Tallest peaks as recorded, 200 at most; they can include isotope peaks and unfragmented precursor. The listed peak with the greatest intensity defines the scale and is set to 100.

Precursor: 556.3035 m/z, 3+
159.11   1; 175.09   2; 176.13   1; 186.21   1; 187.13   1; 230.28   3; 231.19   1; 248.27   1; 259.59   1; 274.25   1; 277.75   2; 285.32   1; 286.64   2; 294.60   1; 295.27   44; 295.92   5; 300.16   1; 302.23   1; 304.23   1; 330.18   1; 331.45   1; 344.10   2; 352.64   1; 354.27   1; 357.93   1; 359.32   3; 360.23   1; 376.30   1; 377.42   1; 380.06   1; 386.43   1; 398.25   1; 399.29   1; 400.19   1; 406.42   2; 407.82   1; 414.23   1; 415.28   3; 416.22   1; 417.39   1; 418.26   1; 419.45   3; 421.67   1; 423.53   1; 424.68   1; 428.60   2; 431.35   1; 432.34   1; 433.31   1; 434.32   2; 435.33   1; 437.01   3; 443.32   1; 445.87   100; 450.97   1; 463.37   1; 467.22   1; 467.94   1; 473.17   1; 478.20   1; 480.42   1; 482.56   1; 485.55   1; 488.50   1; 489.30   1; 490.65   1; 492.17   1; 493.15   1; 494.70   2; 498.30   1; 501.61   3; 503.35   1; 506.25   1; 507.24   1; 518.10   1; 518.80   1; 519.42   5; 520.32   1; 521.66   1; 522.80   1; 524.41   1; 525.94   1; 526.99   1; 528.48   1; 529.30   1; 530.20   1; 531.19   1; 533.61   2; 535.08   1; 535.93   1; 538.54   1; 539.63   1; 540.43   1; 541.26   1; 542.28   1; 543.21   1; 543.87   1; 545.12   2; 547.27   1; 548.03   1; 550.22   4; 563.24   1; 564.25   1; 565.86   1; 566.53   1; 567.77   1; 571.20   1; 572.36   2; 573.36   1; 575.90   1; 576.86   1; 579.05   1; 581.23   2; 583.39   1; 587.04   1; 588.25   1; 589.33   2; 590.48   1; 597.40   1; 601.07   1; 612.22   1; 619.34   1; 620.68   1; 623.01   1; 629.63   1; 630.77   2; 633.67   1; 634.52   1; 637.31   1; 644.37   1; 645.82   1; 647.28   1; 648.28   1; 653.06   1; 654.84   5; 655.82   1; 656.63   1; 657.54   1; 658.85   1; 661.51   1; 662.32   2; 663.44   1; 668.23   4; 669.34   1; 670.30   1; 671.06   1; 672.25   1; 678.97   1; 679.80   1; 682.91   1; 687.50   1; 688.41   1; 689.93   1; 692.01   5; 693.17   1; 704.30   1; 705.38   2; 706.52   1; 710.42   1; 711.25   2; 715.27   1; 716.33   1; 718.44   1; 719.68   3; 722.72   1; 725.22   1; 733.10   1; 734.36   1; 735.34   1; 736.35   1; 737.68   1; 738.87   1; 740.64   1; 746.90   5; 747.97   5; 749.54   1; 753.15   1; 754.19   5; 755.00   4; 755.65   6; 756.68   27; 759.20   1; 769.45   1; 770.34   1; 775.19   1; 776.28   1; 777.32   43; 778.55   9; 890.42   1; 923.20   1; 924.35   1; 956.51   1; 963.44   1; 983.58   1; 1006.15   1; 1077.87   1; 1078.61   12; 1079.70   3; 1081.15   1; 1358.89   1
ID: [+229.1629]-EFGVDWDGK[+229.1629]R
ID confidence: 0.99
Calculated mass: 1665.8881 Da; Mass error: +0.4 ppm; Matched intensity: 51%; Bonds covered: 5 of 9; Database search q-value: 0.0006; From protein: 5'-3' exoribonuclease (PAPYR_5713, A0ABQ8UGZ1); Position in protein: 839-848; Organism: Paratrimastix pyriformis; Residues the ladder does not order: F2-V4, W6-D7, G8-K9
Identified fragments:
295.27: y3^2+
445.87: y5^2+
654.84: y9^2+
359.32: b1
662.32: b4
777.32: b5
1078.61: b7
746.90: b9^2+
360.23: b1 isotope
663.44: b4 isotope
1079.70: b7 isotope

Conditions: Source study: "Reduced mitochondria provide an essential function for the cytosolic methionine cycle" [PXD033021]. The sample is from Paratrimastix pyriformis. Sample conditions: material: cells; tmt channels: differential centrifugation subcellular fractions (LOPIT). Enzyme used for proteolysis: trypsin. Mass spectrometer Orbitrap Fusion, fragmentation CID. MS2 resolution: low (0.5 m/z tolerance).